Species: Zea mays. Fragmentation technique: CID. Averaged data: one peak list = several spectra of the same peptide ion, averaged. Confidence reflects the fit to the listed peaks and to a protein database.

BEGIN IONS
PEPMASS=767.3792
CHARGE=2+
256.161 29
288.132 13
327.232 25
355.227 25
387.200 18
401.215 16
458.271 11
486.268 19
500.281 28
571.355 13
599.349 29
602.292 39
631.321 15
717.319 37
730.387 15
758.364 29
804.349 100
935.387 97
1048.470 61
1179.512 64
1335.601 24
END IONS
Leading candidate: VVGVMLMSDGQQNR
Posterior probability: 99%
Calculated mass: 1532.7439 Da
Share of listed intensity explained: 94%
Bonds covered: 8 of 13
Order not shown by the fragments: G10-R14
Peak identities:
602.292,y5
717.319,y6
804.349,y7
935.387,y8
1048.470,y9
1179.512,y10
1335.601,y12
256.161,b3
355.227,b4
486.268,b5
599.349,b6
730.387,b7
327.232,a4
458.271,a5
571.355,a6
758.364,p-H2O++
288.132,internal GVM
387.200,internal VGVM
401.215,internal GVML